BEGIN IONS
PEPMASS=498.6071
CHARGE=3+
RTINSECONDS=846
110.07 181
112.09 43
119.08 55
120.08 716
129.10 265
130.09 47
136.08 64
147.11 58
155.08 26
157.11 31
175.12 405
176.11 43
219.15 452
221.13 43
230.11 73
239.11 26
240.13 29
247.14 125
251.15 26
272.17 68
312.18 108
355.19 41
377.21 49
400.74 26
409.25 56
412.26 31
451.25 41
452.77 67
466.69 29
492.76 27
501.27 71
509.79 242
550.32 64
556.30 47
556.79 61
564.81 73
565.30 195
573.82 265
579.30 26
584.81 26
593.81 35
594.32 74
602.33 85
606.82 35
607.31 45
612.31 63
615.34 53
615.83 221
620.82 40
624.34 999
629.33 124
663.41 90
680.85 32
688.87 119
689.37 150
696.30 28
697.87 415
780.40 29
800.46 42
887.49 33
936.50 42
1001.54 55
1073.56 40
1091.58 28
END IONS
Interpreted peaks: 175.12 = y1 +R | 312.18 = y2 +H | 409.25 = y6++ | 452.77 = y7++ +S | 509.79 = y8++ +N | 573.82 = y9++ +Q | 624.34 = y10++ +T | 697.87 = y11++ +F | 247.14 = b2 +VF | 157.11 = y1-H2O | 451.25 = y3-NH3 | 550.32 = y4-NH3 | 663.41 = y5-NH3 | 800.46 = y6-NH3 | 400.74 = y6-NH3++ | 887.49 = y7-NH3 | 1001.54 = y8-NH3 | 501.27 = y8-NH3++ | 564.81 = y9-H2O++ | 565.30 = y9-NH3++ | 615.34 = y10-H2O++ | 615.83 = y10-NH3++ | 688.87 = y11-H2O++ | 689.37 = y11-NH3++ | 219.15 = a2 | 230.11 = internal TQ | 251.15 = internal HL | 110.07 = imm. H | 112.09 = imm. R-NH3 | 120.08 = imm. F
Interpretation: VFTQNSHLVRHR [secure, 99%]
PTMs: none
Calculated mass: 1492.8011 Da
Mass error: -1.1 ppm
Intensity explained: 76%
Bonds covered: 8 of 11
Stretches of unproven order: H7-R10

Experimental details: Experimental condition: run type: standard. The spectra were recorded with HCD fragmentation. The peptides are synthetic standards.